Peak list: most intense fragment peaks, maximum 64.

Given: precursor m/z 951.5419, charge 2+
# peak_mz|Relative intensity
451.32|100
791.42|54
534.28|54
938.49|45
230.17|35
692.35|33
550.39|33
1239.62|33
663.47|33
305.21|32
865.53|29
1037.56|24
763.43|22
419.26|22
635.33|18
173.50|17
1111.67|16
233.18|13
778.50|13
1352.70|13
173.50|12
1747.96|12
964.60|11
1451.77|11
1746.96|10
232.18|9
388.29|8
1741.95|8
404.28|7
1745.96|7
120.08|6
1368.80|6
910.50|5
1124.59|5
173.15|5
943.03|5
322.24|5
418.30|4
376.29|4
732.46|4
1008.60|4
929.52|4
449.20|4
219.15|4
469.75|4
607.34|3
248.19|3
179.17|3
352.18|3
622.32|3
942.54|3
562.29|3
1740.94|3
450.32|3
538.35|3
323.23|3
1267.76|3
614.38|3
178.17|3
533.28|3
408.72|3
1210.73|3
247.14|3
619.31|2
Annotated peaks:
120.08 → Imm-F
219.15 → internal VF-CO
247.14 → internal VF
305.21 → tag ion
419.26 → b1
449.20 → internal FVSD
451.32 → y1
534.28 → b2
550.39 → y2
607.34 → a3
635.33 → b3
663.47 → y3
692.35 → b4
763.43 → a5
778.50 → y4
791.42 → b5
865.53 → y5
910.50 → a6
938.49 → b6
942.54 → parent-H2O(2+)
943.03 → parent-NH3(2+)
964.60 → y6
1037.56 → b7
1111.67 → y7
1124.59 → b8
1210.73 → y8
1239.62 → b9
1267.76 → y9
1352.70 → b10
1368.80 → y10
1451.77 → b11
Call: (tmtpro)-NDTGVFVSDIVK(tmtpro), high, 99%
Mods: a TMTpro tag on the N-terminus and a TMTpro tag on K12
Elemental formula: C73[13C]14H142N16[15N]4O26
Monoisotopic mass: 1901.0755 Da
Matched intensity: 75%
Bonds covered: 11 of 11
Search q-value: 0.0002
Precursor neutral mass: 1901.069 Da
Order not fixed by the main ion series: none

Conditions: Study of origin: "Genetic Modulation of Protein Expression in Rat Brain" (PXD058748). Biological source: Rattus norvegicus. Sample conditions: material: whole brain. Digestion: trypsin. The spectra come from Orbitrap Fusion, and fragmentation was by HCD.